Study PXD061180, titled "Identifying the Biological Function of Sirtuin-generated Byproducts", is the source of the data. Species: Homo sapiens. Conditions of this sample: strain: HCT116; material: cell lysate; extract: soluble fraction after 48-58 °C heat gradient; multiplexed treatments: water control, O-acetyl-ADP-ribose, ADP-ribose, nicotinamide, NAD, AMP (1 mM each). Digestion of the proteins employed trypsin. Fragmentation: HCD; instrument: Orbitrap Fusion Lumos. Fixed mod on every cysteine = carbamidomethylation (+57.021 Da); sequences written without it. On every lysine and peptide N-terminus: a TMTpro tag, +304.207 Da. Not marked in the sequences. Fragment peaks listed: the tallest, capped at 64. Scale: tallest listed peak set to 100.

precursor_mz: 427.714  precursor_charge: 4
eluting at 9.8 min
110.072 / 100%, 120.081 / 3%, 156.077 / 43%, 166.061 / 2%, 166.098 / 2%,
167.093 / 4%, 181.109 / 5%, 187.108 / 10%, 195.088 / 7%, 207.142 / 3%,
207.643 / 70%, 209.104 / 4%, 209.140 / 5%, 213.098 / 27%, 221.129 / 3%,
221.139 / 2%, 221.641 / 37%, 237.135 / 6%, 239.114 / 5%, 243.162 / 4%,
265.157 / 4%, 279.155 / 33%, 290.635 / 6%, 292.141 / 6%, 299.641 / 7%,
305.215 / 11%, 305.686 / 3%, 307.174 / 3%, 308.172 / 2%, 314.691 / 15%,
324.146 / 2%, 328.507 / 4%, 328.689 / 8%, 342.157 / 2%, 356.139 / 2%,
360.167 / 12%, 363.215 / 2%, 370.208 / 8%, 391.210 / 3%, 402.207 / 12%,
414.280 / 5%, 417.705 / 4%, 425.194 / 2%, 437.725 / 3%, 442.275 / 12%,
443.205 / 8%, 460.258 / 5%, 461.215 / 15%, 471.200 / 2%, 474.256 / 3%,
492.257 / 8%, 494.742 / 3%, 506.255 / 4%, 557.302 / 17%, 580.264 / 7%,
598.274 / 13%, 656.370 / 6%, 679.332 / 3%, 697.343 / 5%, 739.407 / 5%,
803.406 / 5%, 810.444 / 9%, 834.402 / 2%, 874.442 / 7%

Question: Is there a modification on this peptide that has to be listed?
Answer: Yes. What should be reported: oxidation on M4.

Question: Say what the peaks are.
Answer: y1 = 156.077, y2 = 213.098, y3 = 360.167, y4 = 461.215, y5 = 598.274, y5^2 = 299.641, y6 = 697.343, y7 = 834.402, y7^2 = 417.705, b1 = 442.275, b1^2 = 221.641, b2 = 557.302, b2^2 = 279.155, b3 = 656.370, b3^2 = 328.689, b4 = 803.406, b4^2 = 402.207, b5 = 874.442, b5^2 = 437.725, b6^2 = 506.255, y2-H2O = 195.088, y3-H2O = 342.157, y4-H2O = 443.205, y5-H2O = 580.264, y5-H2O^2 = 290.635, y6-H2O = 679.332, b4-CH4SO = 739.407, b5-CH4SO = 810.444, a1 = 414.280, internal AH-CO = 181.109, internal AH = 209.104, internal HV-CO = 209.140, internal HV = 237.135, internal HT = 239.114, internal AHV = 308.172, internal M[Oxidation]AH = 356.139, Imm-H = 110.072, Imm-F = 120.081, tag ion = 305.215

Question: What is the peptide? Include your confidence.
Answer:
#1 HDVM[Oxidation]AHVHTFGH	near certain, 99%